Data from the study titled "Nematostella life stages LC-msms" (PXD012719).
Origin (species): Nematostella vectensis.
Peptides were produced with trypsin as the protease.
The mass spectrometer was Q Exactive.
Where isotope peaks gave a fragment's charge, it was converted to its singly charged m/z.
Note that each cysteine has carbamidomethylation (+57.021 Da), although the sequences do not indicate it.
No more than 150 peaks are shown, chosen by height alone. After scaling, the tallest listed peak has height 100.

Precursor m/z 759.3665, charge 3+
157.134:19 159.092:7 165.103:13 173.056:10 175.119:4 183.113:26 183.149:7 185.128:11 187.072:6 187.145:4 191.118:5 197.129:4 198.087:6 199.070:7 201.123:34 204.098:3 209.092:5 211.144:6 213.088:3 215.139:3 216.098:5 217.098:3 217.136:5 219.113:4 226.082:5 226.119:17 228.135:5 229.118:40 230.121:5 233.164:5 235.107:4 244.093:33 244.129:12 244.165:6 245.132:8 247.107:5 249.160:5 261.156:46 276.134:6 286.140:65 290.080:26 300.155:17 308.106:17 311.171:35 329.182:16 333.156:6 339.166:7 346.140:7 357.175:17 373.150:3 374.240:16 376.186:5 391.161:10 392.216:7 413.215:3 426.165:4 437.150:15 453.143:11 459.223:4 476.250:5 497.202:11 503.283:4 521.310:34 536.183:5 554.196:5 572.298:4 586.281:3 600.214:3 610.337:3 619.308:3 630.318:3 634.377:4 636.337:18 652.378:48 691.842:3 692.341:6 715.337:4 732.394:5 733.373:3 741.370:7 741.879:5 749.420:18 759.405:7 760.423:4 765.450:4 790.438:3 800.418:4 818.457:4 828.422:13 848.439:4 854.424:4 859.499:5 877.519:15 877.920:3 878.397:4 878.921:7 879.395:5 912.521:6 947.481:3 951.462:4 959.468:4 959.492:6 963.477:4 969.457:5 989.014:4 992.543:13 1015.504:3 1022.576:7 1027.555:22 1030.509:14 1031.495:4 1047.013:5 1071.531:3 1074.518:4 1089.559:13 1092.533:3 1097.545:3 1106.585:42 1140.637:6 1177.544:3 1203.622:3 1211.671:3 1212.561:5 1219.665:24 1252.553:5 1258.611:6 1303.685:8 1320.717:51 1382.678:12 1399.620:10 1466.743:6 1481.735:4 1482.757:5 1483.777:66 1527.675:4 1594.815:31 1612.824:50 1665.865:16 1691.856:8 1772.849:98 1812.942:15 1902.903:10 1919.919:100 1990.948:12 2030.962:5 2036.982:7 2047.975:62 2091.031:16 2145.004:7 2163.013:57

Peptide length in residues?
Residues: 19.

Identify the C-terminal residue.
K = lysine.

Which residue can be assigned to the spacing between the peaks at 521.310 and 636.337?
Observed 115.027, residue mass 115.027, matched to aspartate (D).

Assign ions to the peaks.
y(2) +NK (261.156) | y(3) +L (374.240) | y(4) +F (521.310) | y(5) +D (636.337) | y(6) +L (749.420) | y(7) +K (877.519) | y(8) +D (992.543) | y(9) +N (1106.585) | y(10) +L (1219.665) | y(10)^2+ (610.337) | y(11) +T (1320.717) | y(12) +Y (1483.777) | y(13) +E (1612.824) | y(14) +C (1772.849) | y(15) +F (1919.919) | y(16) +A (1990.948) | y(17) +G (2047.975) | y(18) +D (2163.013) | b(2) +LD (229.118) | b(3) +G (286.140) | b(4) +A (357.175) | b(13) (1527.675) | b(15)^2+ +LD (878.397) | y(2)-NH3 (244.129) | y(5)-NH3 (619.308) | y(6)-NH3 (732.394) | y(7)-H2O (859.499) | y(9)-NH3 (1089.559) | y(11)-NH3 (1303.685) | y(12)-NH3 (1466.743) | y(13)-H2O (1594.815) | y(14)-H2O^2+ (877.920) | y(15)-NH3 (1902.903) | y(15)-H2O^2+ (951.462) | y(17)-NH3 (2030.962) | y(18)-H2O (2145.004) | b(4)-H2O (339.166) | a(2) (201.123) | a(4) (329.182) | internal DG (173.056) | internal TL-CO (187.145) | internal AF-CO (191.118) | internal TL-H2O (197.129) | internal TL (215.139) | internal AF (219.113) | internal LN (228.135) | internal DGA (244.093) | internal GAF (276.134) | internal CE (290.080) | internal FC (308.106) | internal LDF (376.186) | internal DGAF (391.161) | internal FCE (437.150) | internal CEY (453.143) | internal CEYT (554.196) | internal FCEY (600.214) | b(2) isotope (230.121)

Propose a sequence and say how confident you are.
LDGAFCEYTLNDKLDFLNK
Confidence: confident
Runners-up: -

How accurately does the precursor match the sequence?
The mass error is -2.4 ppm, as the calculated m/z is 759.3683.